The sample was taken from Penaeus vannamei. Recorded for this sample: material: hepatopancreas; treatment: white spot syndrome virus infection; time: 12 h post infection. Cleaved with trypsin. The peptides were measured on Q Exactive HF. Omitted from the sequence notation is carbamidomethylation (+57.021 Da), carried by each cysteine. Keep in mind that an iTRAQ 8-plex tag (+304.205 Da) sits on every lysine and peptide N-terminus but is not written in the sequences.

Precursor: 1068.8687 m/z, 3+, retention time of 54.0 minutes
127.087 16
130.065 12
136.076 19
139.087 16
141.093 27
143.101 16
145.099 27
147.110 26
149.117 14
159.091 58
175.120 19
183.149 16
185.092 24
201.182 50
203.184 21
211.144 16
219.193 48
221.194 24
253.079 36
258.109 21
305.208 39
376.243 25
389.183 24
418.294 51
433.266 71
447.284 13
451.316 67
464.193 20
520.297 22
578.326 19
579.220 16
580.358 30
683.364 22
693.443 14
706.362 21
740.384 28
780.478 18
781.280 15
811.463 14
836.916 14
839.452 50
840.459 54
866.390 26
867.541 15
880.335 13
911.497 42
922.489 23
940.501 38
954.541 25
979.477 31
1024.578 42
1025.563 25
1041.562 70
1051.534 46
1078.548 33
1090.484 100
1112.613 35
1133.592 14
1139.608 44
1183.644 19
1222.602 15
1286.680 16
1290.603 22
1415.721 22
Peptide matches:
1. LCYVALDFEQEM[+15.9949]TTAASSSSLEK, very high, 99%
Mods: oxidation on M12
Molecular formula: C124[13C]14H222N32[15N]2O48S2
Calculated mass: 3203.5828 Da
Mass error: +0.5 ppm
Intensity explained: 31%
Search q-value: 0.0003
Stretches of unproven order: Y3-V4, Q10-T14
Fragment ions: imm. Y = 136.076, b1 = 418.294, y1 = 451.316, b2 = 578.326, y2 = 580.358, y3 = 693.443, y4 = 780.478, b4 = 840.459, b5 = 911.497, y6 = 954.541, b6 = 1024.578, y7 = 1041.562, y8 = 1112.613, b7 = 1139.608, y9 = 1183.644, b8 = 1286.680, b9 = 1415.721